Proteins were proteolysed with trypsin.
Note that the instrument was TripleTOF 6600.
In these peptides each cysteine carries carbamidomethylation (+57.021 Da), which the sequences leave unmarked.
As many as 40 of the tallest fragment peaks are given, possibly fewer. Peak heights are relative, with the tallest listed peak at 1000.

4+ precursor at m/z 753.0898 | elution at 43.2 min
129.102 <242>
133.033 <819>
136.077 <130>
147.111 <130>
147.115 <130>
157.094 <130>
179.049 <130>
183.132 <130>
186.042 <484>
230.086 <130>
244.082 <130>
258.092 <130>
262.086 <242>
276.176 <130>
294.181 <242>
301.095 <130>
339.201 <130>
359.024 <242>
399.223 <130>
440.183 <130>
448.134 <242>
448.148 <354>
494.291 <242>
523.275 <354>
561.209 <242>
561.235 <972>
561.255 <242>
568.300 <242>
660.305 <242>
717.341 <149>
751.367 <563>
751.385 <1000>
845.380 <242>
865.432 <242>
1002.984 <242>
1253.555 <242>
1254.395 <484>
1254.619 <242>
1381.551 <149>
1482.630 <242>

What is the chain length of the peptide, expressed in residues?
It has 27 residues.

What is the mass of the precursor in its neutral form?
Using (m/z − 1.00728) × 4, the mass is 3008.330 Da.

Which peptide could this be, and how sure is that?
CTADIVGQCPSPLQTQGGCNNPCTVFK, probability 99%

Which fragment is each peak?
m/z 751.385: y6
m/z 561.235: b5
m/z 448.148: b4
m/z 129.102: y1-H2O
m/z 262.086: b2
m/z 294.181: y2
m/z 494.291: y4
m/z 561.255: y9-H2O++
m/z 660.305: b6
m/z 845.380: b8
m/z 865.432: y7
m/z 1002.984: y18++
m/z 1253.555: y11
m/z 1482.630: y13
m/z 717.341: b7
m/z 1381.551: y12
m/z 147.111: y1
m/z 157.094: internal VG
m/z 244.082: b2-H2O
m/z 258.092: internal CP
m/z 276.176: y2-H2O
m/z 339.201: internal PLQ
m/z 399.223: internal ADIV